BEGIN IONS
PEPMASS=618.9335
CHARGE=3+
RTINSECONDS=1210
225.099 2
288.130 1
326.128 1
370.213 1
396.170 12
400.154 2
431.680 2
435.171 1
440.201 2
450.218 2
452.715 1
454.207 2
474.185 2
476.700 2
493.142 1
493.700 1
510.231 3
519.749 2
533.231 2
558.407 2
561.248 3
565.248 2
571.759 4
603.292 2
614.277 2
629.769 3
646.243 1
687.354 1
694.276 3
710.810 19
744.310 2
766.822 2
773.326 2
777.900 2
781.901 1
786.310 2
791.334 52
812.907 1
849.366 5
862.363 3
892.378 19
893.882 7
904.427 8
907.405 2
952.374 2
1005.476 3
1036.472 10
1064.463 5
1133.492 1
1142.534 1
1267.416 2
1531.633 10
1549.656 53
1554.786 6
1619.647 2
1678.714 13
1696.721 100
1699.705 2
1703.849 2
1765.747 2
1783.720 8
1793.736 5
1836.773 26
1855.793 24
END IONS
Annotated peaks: y_14 1696.721, y_13 1549.656, y_7 791.334, y_15++ 892.378, y_12++ 710.810, y_14-H2O 1678.714, y_7++ 396.170, a_9 1036.472, y_13-H2O 1531.633, y_8 904.427, y_15 1783.720, b_9 1064.463, y_10++ 571.759, y_9 1005.476, y_6 694.276, y_13-NH3++ 766.822, y_5 565.248, y_15-H2O 1765.747, y_7-H2O 773.326, y_4 450.218, y_8++ 452.715, y_10 1142.534, b_3-H2O 288.130
Assignment: ASFEYDHTLPEDSTDK, 0.99
Mods: none
Calculated mass: 1853.7956 Da
Precursor mass error: -9.1 ppm
Matched intensity: 71%
Bond coverage: 11 of 15
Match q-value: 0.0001
Protein: Methyltransferase domain-containing protein (PDIGIT_LOCUS12549, A0A9W4UNT0)
Position in protein: 176-191
Neutral mass: 1853.779 Da
Termini: one end was not made by the enzyme
Order taken from the database: Y5-D6, S13-K16

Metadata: Derived from Periconia digitata. Sample conditions: strain: Y3 (CNCM I-4278); material: mycelium. Protein cleavage by trypsin. The instrument used was timsTOF Pro.